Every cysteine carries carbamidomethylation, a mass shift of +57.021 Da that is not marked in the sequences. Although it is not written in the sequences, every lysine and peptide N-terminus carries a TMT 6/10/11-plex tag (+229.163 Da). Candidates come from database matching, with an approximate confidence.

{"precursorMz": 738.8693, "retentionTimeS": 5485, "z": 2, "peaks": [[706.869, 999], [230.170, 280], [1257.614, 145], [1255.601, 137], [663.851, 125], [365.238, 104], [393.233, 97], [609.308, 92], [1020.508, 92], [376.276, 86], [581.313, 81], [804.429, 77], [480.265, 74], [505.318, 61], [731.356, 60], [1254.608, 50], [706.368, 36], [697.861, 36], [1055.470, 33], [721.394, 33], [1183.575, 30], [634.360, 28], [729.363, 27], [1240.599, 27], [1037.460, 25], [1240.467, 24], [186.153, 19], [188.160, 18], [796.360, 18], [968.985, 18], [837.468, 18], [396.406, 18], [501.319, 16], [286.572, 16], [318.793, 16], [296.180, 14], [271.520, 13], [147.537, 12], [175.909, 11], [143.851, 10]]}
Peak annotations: 376.276 y1 +K | 505.318 y2 +E | 634.360 y3 +E | 721.394 y4 +S | 393.233 b1 +Y | 480.265 b2 +S | 609.308 b3 +E | 804.429 y5-64 | 1020.508 y7-64 | 1037.460 b7-64 | 365.238 a1 | 581.313 a3 | 706.869 prec-64(2+) | 230.170 cleaved tag
Proposed peptide: YSEM[Oxidation]SEEK (prob. 0.99)
Mods: oxidation on M4; Calculated monoisotopic mass: 1475.7220 Da; Error: +1.4 ppm; Share of listed intensity explained: 69%; Backbone bonds with an ion: 7 of 7; Source protein: U2 snRNP-associated SURP motif-containing protein (U2SURP, O15042); Neutral mass: 1475.724 Da; Residues the ladder does not order: none

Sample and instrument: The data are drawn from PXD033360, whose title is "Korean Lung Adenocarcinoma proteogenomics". Derived from Homo sapiens. Sample details: material: lung tissue; clinical group: never-smoker lung adenocarcinoma without EGFR or ALK alteration; extract: tryptic peptides, high-pH reversed-phase fraction, global proteome; fraction: 16. The peptides come from proteins digested with trypsin. Tandem mass spectra were obtained on Q Exactive by means of HCD fragmentation.